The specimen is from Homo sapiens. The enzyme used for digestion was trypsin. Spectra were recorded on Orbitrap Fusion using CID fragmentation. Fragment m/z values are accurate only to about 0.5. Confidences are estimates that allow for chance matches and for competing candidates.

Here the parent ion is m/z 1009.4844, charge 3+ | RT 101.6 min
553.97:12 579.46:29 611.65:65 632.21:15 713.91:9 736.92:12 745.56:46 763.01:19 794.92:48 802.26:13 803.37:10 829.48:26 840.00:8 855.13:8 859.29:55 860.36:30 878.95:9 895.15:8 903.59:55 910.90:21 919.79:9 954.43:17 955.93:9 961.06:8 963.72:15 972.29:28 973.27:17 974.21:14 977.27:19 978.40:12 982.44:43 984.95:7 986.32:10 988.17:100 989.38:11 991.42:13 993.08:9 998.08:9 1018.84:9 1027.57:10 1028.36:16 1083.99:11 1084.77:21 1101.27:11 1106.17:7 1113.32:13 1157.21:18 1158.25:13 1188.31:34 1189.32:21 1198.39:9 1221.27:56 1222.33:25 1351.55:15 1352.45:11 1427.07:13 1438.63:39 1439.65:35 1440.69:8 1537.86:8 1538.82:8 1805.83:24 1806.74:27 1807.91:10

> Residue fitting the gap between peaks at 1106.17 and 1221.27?
With a residue mass of 115.03, aspartate (D) matches the gap of 115.10.

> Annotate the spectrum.
632.21	y5
802.26	y7
859.29	y8
972.29	y9
1101.27	y10
1188.31	y11
1351.55	y12
1438.63	y13
1537.86	y14
855.13	y16++
1805.83	y17
903.59	y17++
961.06	y18++
977.27	b6
1106.17	b7
553.97	b7++
1221.27	b8
611.65	b8++
794.92	b12++
919.79	b14++
963.72	b15++
1028.36	b16++
1113.32	b18++
1198.39	b20++
1427.07	b24++
895.15	y17-NH3++
910.90	b14-H2O++
1018.84	b16-H2O++
745.56	y6 or b11++
954.43	b15-H2O++ or y9-H2O
1084.77	b17++ or y20-H2O++
860.36	y8 isotope
973.27	y9 isotope
978.40	b6 isotope
1189.32	y11 isotope
1222.33	b8 isotope
1352.45	y12 isotope
1439.65	y13 isotope
1538.82	y14 isotope
1806.74	y17 isotope

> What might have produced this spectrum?
(tmt)-VYNM(ox)SHEDPGNVSYSEIGGLSEQIR 99%

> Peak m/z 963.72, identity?
The ion b15++ accounts for m/z 963.72: the first 15 residues (VYNMSHEDPGNVSYS), charge 2+.

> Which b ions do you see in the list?
b6, b7, b8, b12, b14, b15, b16, b18, b20 and b24.

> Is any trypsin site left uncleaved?
No missed sites.